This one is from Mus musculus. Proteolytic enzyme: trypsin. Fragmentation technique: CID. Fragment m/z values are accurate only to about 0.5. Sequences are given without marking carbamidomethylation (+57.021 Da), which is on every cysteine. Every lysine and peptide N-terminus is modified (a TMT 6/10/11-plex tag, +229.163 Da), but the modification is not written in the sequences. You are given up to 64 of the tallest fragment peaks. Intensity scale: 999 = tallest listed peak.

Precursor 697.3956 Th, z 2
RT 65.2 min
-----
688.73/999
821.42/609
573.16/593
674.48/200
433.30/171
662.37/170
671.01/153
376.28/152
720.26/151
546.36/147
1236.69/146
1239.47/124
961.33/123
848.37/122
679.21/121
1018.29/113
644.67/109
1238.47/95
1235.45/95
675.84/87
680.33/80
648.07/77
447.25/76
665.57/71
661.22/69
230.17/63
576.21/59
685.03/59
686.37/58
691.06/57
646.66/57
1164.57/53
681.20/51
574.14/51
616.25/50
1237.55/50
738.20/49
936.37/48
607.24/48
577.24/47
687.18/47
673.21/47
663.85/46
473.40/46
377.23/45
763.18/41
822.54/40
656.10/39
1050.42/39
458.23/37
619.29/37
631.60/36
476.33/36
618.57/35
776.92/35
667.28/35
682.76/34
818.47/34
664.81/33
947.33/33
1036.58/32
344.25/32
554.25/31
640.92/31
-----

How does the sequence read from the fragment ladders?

The precursor appears at m/z 697.3956 with charge 2+; its neutral mass is 1392.777 Da.

y ions: C-terminus first, starting mass water plus a proton (19.018):
y1 376.28: +357.26 = K(+229.16)
y2 433.30: +57.02 = G
y3 546.36: +113.06 = L/I
y4 674.48: +128.12 = Q
y5 821.42: +146.94 = F
y6 936.37: +114.95 = D
y7 1050.42: +114.05 = N
Intact peptide (MH+) less the final y ion: 343.36 = N with the terminal +229.16

Beginning at a proton (1.007), read the b ions from the N-terminus:
b1 344.25: +343.24 = N with the terminal +229.16
b2 458.23: +113.98 = N
b3 573.16: +114.93 = D
b4 720.26: +147.10 = F
b5 848.37: +128.11 = Q
b6 961.33: +112.96 = L/I
b7 1018.29: +56.96 = G
Delta mass, final b ion to full peptide (MH+ minus water): 357.48 = K(+229.16)

With a calculated mass of 1392.777 Da, NNDFQLGK is the matched peptide. These steps cannot tell L from I.

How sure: very high
Peak assignments: precursor-H2O^2+ = 688.73; y5 = 821.42; b3 = 573.16; y4 = 674.48; y2 = 433.30; y1 = 376.28; b4 = 720.26; y3 = 546.36; b6 = 961.33; b5 = 848.37; b7 = 1018.29; b3 iso1 = 574.14; y6 = 936.37; y1 iso1 = 377.23; y5 iso1 = 822.54; y7 = 1050.42; b2 = 458.23; b1 = 344.25